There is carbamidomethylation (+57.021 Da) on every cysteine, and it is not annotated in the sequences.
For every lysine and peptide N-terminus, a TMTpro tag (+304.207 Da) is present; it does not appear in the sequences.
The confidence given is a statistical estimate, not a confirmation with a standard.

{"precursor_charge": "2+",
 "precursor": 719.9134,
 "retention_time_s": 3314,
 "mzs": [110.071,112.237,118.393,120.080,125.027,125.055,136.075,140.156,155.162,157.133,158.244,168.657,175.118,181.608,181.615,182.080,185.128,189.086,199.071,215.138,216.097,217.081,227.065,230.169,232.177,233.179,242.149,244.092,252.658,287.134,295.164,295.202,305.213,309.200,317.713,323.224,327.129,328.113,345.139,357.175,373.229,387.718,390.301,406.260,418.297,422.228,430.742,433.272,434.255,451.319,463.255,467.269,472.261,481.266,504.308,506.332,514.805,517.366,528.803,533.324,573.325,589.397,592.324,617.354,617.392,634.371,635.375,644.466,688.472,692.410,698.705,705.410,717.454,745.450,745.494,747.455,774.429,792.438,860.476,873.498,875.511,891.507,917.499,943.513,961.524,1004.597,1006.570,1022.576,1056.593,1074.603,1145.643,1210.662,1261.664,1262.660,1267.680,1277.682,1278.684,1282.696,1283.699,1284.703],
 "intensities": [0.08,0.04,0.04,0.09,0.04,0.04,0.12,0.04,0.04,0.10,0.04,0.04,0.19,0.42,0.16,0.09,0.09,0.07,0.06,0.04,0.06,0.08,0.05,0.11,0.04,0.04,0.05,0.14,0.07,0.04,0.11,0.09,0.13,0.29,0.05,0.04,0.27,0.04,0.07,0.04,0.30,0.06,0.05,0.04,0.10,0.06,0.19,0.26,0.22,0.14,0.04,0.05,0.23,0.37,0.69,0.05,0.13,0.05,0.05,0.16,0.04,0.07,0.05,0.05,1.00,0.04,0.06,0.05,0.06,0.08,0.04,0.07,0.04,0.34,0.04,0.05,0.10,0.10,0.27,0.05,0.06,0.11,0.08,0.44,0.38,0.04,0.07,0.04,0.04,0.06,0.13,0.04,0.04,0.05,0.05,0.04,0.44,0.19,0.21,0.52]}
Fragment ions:
175.118: y1
434.255: b1
634.371: b3
747.455: b4
875.511: b5
1022.576: b6
287.134: y2-NH3
406.260: a1
120.080: immonium F
305.213: tag ion
Proposed sequence: ETVIQFLER
Posterior probability: 90%
Mods: only the fixed ones; Calculated mass: 1437.8152 Da; Share of listed intensity explained: 7%; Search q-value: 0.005; From protein: Nucleolar pre-ribosomal-associated protein 1 (URB1, O60287); Location: 694-702; Species: Homo sapiens; Precursor neutral mass: 1437.812 Da; Stretches of unproven order: T2-V3, L7-E8

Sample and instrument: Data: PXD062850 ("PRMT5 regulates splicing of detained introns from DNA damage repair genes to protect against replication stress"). Material from Homo sapiens was analysed. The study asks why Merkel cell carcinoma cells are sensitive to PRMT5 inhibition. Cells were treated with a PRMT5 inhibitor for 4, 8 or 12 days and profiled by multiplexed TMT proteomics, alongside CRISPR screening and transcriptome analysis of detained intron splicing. The sample: material: Merkel cell carcinoma cells. Proteins were subjected to digestion with trypsin. Data were collected with HCD fragmentation on Orbitrap Eclipse.